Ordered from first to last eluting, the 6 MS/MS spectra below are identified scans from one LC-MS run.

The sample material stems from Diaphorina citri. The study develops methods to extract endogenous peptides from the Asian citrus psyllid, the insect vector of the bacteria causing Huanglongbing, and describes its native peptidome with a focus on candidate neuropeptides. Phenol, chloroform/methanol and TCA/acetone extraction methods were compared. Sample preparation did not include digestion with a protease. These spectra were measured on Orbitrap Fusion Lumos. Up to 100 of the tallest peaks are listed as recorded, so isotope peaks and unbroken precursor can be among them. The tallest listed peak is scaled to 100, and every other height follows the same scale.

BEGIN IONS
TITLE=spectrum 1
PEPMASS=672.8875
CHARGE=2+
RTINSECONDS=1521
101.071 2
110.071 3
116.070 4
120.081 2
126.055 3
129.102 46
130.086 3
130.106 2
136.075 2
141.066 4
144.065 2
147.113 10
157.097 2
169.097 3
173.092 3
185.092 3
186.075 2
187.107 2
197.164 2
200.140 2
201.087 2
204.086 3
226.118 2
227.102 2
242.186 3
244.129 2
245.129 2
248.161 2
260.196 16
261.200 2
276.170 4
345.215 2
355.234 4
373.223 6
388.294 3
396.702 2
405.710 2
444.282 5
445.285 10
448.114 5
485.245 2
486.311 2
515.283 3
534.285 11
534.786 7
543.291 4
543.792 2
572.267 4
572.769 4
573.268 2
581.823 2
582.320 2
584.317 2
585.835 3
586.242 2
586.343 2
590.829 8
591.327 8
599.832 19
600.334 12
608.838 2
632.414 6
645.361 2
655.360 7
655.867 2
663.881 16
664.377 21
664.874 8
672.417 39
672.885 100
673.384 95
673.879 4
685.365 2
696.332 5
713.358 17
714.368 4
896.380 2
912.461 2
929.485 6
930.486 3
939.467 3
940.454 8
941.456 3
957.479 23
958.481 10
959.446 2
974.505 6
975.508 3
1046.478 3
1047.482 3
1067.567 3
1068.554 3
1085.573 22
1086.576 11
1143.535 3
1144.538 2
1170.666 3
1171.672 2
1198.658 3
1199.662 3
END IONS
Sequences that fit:
#1 QAERVEPFKIK, probability 99%
Precursor error: +3.2 ppm
Bond coverage: 7 of 10
From protein: Titin homolog (LOC103514197, A0A3Q0J3N5)
Neutral mass: 1343.760 Da
Peaks accounted for:
precursor^2+	672.885
precursor^2+ isotope	673.384
y1-H2O	129.102
b8	957.479
b9	1085.573
precursor-NH3^2+	664.377
b10^2+	599.832
b6	713.358
y2	260.196
precursor-H2O^2+	663.881
b10^2+ isotope	600.334
b9-H2O^2+	534.285
b9 isotope	1086.576
b8 isotope	958.481
y1	147.113
b10-H2O^2+	590.829
b8-NH3	940.454
b10-H2O^2+ isotope	591.327
precursor-NH3^2+ isotope	664.874
b9-H2O^2+ isotope	534.786
internal-PFK	373.223
y5	632.414
a8	929.485
b6-NH3	696.332
b9^2+	543.291
b6 isotope	714.368
internal-FK	276.170
b10	1198.658
b8-NH3 isotope	941.456
b9-NH3	1068.554
y3	388.294
y2-H2O	242.186
y1-NH3	130.086
a8 isotope	930.486
b8-H2O	939.467
internal-AE-CO	173.092
a10	1170.666
b9-H2O	1067.567
b10 isotope	1199.662
b9^2+ isotope	543.792
imm(F)	120.081
internal-AE	201.087
internal-PF	245.129
b5	584.317
internal-EP	227.102
y1-H2O isotope	130.106
y2 isotope	261.200
a6	685.365
b7^2+	405.710
b7-H2O^2+	396.702
internal-PFKI	486.311
b4	485.245
a10 isotope	1171.672
a1	101.071

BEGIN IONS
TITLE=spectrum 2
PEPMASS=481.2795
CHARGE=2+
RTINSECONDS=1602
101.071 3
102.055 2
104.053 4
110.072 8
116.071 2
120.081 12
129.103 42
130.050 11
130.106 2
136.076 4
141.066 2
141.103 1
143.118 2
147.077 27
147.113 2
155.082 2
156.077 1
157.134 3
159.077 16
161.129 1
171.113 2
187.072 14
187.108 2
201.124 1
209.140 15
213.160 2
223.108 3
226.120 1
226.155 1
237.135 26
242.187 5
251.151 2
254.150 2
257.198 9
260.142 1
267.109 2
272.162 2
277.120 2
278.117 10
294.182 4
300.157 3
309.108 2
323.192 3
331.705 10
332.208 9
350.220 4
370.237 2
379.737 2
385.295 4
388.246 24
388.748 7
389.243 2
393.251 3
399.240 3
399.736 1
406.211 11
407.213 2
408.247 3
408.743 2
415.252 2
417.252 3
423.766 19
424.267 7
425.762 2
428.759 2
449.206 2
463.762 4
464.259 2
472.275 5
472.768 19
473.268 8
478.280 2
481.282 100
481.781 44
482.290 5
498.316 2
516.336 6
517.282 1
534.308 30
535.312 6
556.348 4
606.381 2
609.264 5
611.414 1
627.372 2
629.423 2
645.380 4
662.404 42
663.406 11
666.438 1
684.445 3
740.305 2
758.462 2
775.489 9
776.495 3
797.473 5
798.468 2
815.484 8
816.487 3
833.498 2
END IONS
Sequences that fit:
#1 DAIKKKMQ, probability 98%
Precursor error: +1.9 ppm
Bond coverage: 7 of 7
From protein: Tropomyosin-1 isoform X1 (LOC103507752, A0A1S4EA30)
Neutral mass: 960.544 Da
Peaks accounted for:
precursor^2+	481.282
precursor^2+ isotope	481.781
y5	662.404
y4	534.308
y1	147.077
y6^2+	388.246
precursor-NH3^2+	472.768
y7^2+	423.766
a2	159.077
b2	187.072
y3	406.211
y5 isotope	663.406
y1-NH3	130.050
y2	278.117
y5^2+	331.705
internal-KK	257.198
y6	775.489
y5^2+ isotope	332.208
b7	815.484
precursor-NH3^2+ isotope	473.268
y7^2+ isotope	424.267
y6^2+ isotope	388.748
y4 isotope	535.312
internal-KKKM	516.336
precursor-H2O^2+	472.275
internal-IK	242.187
b7-H2O	797.473
y5-NH3	645.380
imm(M)	104.053
b5	556.348
internal-KKK	385.295
y5-NH3^2+	323.192
b3	300.157
b7^2+	408.247
imm(Q)	101.071
b7 isotope	816.487
b6	684.445
b7-H2O^2+	399.240
y6 isotope	776.495
y7-NH3^2+	415.252
y6-NH3^2+	379.737
a3	272.162
y3 isotope	407.213
y6-NH3	758.462
y4-NH3	517.282
b7-NH3^2+	399.736
internal-KM	260.142
b6-H2O	666.438

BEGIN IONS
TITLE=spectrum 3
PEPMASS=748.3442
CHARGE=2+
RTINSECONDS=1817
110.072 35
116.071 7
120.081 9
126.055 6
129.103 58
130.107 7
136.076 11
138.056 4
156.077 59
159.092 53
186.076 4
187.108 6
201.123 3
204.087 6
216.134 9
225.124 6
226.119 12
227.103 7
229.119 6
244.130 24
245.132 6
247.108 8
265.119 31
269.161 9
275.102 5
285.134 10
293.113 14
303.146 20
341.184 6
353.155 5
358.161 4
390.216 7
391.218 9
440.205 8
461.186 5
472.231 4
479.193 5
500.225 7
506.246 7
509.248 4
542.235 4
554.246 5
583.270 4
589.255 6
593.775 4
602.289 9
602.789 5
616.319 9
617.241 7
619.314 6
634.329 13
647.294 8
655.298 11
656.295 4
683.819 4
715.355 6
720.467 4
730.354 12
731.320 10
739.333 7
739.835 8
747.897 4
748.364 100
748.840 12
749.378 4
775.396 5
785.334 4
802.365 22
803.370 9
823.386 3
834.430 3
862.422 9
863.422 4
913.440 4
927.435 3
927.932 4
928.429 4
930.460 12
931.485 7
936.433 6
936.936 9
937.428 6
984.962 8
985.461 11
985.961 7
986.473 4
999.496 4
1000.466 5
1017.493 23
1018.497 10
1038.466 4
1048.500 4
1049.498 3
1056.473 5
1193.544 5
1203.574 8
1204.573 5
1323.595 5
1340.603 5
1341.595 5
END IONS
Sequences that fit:
#1 EYWSKFTNHFH, probability 99%
Precursor error: +3.9 ppm
Bond coverage: 10 of 10
From protein: Uncharacterized protein LOC108253501 (LOC108253501, A0A1S4ELN8)
Neutral mass: 1494.674 Da
Peaks accounted for:
y1	156.077
imm(W)	159.092
imm(H)	110.072
a2	265.119
y8	1017.493
y6	802.365
y2	303.146
b2	293.113
y7	930.460
y5	655.298
imm(Y)	136.076
y8 isotope	1018.497
y2-H2O	285.134
y9^2+	602.289
y6 isotope	803.370
imm(F)	120.081
internal-SK	216.134
y9	1203.574
y3	440.205
precursor-NH3^2+	739.835
internal-FTNH	500.225
precursor-H2O^2+	739.333
b10	1340.603
b3-H2O	461.186
y4	554.246
y9^2+ isotope	602.789
b10 isotope	1341.595
y8-NH3	1000.466
b8	1056.473
internal-TNH	353.155
b10-NH3	1323.595
b2-H2O	275.102
b9	1193.544
y9 isotope	1204.573
b3	479.193
y7-NH3	913.440
y6-NH3	785.334
y8^2+	509.248
b8-H2O	1038.466
y5 isotope	656.295
y9-NH3^2+	593.775
y10^2+	683.819
b6-H2O	823.386

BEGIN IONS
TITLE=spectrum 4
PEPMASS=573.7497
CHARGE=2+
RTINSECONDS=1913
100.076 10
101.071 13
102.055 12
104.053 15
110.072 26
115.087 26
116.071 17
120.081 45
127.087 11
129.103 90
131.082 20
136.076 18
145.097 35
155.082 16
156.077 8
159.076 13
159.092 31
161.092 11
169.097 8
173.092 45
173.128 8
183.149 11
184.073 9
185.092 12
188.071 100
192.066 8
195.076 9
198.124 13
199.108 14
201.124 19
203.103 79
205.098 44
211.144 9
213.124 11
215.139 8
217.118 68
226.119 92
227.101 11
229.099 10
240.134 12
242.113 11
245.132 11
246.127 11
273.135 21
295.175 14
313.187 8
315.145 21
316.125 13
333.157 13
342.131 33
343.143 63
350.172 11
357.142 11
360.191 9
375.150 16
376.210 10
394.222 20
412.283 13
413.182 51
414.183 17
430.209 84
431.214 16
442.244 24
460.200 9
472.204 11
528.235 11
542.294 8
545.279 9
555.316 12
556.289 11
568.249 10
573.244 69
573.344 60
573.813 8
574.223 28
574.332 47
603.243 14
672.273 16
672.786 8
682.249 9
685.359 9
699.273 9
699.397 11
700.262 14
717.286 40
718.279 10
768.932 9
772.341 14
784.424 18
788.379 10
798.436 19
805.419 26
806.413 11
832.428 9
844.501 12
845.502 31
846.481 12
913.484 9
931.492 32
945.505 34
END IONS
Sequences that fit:
#1 ATSDPMNPQW, probability 99%
Precursor error: +3.2 ppm
Bond coverage: 7 of 9
From protein: DnaJ homolog subfamily C member 5 isoform X1 (LOC103514041, A0A1S3D9B3)
Neutral mass: 1145.485 Da
Peaks accounted for:
y3	430.209
internal-PMN	343.143
y3-NH3	413.182
b2	173.092
y1	205.098
b7	717.286
a2	145.097
imm(W)	159.092
y2-H2O	315.145
y3-NH3 isotope	414.183
b4	375.150
y3 isotope	431.214
b2-H2O	155.082
imm(M)	104.053
b7-NH3	700.262
b6	603.243
y6	772.341
imm(Q)	101.071
y2	333.157
y2-NH3	316.125
b3-H2O	242.113
b5	472.204
b4-H2O	357.142
b7-H2O	699.273

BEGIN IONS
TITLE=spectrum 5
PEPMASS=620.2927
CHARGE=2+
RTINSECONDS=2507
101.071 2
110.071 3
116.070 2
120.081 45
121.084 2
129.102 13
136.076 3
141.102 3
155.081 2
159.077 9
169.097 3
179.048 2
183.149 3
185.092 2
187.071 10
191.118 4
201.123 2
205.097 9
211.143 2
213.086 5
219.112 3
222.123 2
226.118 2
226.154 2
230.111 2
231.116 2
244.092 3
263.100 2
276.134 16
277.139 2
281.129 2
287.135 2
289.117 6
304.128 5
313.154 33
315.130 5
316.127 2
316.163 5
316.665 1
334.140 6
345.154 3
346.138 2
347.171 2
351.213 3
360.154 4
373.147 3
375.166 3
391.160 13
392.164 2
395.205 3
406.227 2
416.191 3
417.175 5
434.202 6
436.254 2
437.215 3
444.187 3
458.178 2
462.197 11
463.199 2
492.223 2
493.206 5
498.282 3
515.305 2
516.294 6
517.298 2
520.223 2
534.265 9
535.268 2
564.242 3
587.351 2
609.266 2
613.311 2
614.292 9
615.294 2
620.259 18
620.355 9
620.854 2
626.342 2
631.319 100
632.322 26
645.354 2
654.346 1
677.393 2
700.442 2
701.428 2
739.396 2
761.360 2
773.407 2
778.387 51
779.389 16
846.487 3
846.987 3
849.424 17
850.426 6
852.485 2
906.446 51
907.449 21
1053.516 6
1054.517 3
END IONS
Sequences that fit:
#1 DAFGAFPPRFD, probability 98%
Precursor error: -0.9 ppm
Bond coverage: 7 of 10
From protein: Myosin heavy chain, muscle-like (LOC103512418, A0A3Q0IZQ4)
Neutral mass: 1238.571 Da
Peaks accounted for:
y5	631.319
y6	778.387
y8	906.446
imm(F)	120.081
y5 isotope	632.322
y8 isotope	907.449
y7	849.424
y6 isotope	779.389
internal-AFG	276.134
b4	391.160
b5	462.197
b2	187.071
y4	534.265
y5-NH3	614.292
internal-FG	205.097
a2	159.077
y9	1053.516
b3	334.140
y7 isotope	850.426
a5	434.202
y5^2+	316.163
internal-AF-CO	191.118
y3	437.215
b4-H2O	373.147
internal-FPPR	498.282
y9 isotope	1054.517
internal-AF	219.112
internal-PPR	351.213
b5-H2O	444.187
b5 isotope	463.199
imm(F) isotope	121.084
b4 isotope	392.164
internal-AFGA	347.171
y5-NH3 isotope	615.294
y4 isotope	535.268
b3-H2O	316.127
y5-H2O	613.311
internal-AFG isotope	277.139
y2-H2O	263.100
y6-NH3	761.360
b6	609.266
y5^2+ isotope	316.665

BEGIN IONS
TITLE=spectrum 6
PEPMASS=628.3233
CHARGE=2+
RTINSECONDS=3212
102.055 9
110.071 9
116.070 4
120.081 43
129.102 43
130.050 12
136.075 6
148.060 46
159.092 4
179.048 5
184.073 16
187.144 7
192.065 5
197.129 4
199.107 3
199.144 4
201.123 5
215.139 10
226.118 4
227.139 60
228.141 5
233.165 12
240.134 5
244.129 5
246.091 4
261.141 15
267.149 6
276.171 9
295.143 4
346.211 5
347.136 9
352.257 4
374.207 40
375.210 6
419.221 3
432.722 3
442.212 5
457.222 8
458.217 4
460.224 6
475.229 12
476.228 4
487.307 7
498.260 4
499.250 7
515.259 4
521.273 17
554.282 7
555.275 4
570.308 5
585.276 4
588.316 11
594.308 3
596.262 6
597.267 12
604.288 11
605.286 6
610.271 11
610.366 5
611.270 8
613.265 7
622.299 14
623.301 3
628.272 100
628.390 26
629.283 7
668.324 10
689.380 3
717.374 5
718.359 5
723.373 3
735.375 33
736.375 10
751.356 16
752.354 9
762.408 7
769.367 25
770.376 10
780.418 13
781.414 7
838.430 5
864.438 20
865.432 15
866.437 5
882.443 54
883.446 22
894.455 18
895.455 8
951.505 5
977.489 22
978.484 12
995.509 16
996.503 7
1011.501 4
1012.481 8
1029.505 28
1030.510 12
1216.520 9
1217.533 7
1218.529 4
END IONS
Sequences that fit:
#1 [Acetyl]-AIFFKMNTLE, probability 98%
Precursor error: +0.2 ppm
Bond coverage: 7 of 9
From protein: Uncharacterized protein LOC103515132 isoform X1 (LOC103515132, A0A3Q0J9V4)
Neutral mass: 1254.632 Da
Peaks accounted for:
b2	227.139
y7	882.443
y1	148.060
imm(F)	120.081
b3	374.207
y6	735.375
y8	1029.505
y7 isotope	883.446
b8-H2O	977.489
y7-H2O	864.438
b7	894.455
b4	521.273
b8	995.509
y2	261.141
b6	780.418
y1-H2O	130.050
y8 isotope	1030.510
b8-H2O isotope	978.484
internal-TL	215.139
y6 isotope	736.375
internal-FK	276.171
internal-MNT	347.136
imm(E)	102.055
y8-NH3	1012.481
b7 isotope	895.455
internal-FFKM	554.282
b6-H2O	762.408
internal-TL-CO	187.144
internal-FF-CO	267.149
b3 isotope	375.210
internal-MNTL	460.224
y6-H2O	717.374
a3	346.211
b2 isotope	228.141
y4-H2O	458.217
a2	199.144
y8^2+	515.259
y8-H2O	1011.501
b8^2+	498.260
internal-TL-H2O	197.129
internal-MN	246.091
internal-FF	295.143
y7-H2O^2+	432.722